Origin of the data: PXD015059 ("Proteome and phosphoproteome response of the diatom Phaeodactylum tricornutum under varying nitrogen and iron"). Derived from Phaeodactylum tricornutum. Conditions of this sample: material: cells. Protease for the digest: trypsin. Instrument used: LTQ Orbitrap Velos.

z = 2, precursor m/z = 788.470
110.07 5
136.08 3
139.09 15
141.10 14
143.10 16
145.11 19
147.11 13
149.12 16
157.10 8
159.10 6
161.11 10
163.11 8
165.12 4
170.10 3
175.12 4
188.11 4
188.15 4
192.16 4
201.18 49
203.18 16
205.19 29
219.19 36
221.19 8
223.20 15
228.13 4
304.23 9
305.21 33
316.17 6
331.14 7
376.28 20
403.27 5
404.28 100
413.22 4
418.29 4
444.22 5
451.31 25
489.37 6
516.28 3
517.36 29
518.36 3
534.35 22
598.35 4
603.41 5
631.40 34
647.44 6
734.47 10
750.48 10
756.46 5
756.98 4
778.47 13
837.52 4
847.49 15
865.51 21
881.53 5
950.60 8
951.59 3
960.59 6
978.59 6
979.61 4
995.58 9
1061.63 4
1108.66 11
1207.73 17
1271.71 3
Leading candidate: [iTRAQ8plex]-VLNFSIM[Oxidation]K[iTRAQ8plex], 99%
PTMs: an iTRAQ 8-plex tag on the N-terminus, oxidation on M7 and an iTRAQ 8-plex tag on K8 | Elemental formula: C58[13C]14H122N16[15N]2O18S | Theoretical neutral mass: 1574.9316 Da | Intensity explained: 50% | Cleavages seen: 7 of 7 | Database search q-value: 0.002 | Organism: Phaeodactylum tricornutum | Stretches of unproven order: none
Peak assignments: 404.28 b1 | 631.40 b3 | 305.21 cleaved tag | 517.36 b2 | 451.31 y1 | 534.35 y2-CH4SO | 865.51 b5 | 376.28 a1 | 847.49 b5-H2O | 778.47 b4 | 1108.66 y7-CH4SO | 750.48 a4 | 734.47 y4-CH4SO | 995.58 y6-CH4SO | 950.60 a6 | 489.37 a2 | 978.59 b6 | 960.59 b6-H2O | 756.46 parent-CH4SO^2+ | 603.41 a3 | 881.53 y5-CH4SO | 598.35 y2 | 1061.63 b7-CH4SO